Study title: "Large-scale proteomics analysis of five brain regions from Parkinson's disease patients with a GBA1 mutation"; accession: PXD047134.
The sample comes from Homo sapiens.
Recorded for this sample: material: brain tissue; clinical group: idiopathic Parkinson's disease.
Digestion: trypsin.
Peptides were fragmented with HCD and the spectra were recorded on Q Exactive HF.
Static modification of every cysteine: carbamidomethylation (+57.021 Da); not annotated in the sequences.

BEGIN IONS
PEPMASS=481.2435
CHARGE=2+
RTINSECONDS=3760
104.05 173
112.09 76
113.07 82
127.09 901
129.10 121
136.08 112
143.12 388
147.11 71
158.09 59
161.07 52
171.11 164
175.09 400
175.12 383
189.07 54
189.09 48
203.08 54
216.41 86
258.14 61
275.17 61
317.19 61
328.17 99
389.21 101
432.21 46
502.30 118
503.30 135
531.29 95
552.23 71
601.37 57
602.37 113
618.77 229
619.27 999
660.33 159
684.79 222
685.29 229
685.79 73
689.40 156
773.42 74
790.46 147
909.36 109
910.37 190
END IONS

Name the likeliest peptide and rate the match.
GMIEVDAAR (0.99)

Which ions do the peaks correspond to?
104.05  immonium M
112.09  immonium R-NH3
158.09  y1-NH3
161.07  a2
175.12  y1
189.07  b2
317.19  y3
432.21  y4
531.29  y5
660.33  y6
773.42  y7

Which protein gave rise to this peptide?
Serine/threonine-protein kinase BRSK2 (BRSK2, Q8IWQ3), residues 249 to 257.

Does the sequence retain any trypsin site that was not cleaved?
The peptide contains none.